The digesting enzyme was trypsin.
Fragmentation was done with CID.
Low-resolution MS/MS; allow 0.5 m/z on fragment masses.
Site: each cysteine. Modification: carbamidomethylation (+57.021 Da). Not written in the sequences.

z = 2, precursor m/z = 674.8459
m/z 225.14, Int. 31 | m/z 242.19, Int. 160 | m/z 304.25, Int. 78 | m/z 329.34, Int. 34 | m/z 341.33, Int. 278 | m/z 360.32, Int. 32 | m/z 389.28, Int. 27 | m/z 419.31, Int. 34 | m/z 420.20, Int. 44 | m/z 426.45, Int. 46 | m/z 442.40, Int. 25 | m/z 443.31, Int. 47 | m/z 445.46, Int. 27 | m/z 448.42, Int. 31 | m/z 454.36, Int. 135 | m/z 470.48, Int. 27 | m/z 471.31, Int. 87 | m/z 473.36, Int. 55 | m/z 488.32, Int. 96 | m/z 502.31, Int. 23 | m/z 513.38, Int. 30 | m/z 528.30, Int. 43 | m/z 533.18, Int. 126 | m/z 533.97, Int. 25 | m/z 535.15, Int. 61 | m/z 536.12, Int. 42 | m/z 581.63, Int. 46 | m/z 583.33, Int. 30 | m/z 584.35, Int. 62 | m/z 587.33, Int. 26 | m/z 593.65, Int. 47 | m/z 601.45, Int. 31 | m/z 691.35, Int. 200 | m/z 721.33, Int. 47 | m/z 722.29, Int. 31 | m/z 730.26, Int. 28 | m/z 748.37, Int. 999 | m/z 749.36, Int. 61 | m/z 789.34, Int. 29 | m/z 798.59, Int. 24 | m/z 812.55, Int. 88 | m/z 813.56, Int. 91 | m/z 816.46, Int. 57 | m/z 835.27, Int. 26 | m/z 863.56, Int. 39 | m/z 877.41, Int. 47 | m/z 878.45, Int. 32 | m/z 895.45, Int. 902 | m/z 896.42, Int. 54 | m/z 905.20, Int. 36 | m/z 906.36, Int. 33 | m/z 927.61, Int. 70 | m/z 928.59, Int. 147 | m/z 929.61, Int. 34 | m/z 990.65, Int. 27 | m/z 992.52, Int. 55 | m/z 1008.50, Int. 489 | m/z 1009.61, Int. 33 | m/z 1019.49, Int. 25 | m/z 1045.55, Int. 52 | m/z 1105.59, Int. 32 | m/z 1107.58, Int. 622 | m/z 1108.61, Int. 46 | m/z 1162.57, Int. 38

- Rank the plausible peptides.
  IQVLFGSANDER (confidence 0.99)

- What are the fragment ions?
  b2-17 (225.14), b2 (242.19), y2 (304.25), b3 (341.33), y3 (419.31), b4 (454.36), y4 (533.18), b5-18 (583.33), b5-17 (584.35), y5-17 (587.33), b5 (601.45), y6 (691.35), y7-18 (730.26), y7 (748.37), y7 M+1 (749.36), b8 (816.46), y8-18 (877.41), y8 (895.45), y8 M+1 (896.42), y9 (1008.50), y9 M+1 (1009.61), b10 (1045.55), y10 (1107.58), y10 M+1 (1108.61)

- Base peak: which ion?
  Peak m/z 748.37 -> y7: the last 7 residues (GSANDER), charge 1+.

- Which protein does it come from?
  Phosphoribosylaminoimidazole carboxylase (B9G79_04225, A0A1Z3N5T4, Bdellovibrio bacteriovorus), residues 3 to 14.

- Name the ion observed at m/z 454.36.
  m/z 454.36 is labelled b4, which refers to the first 4 residues (IQVL), charge 1+.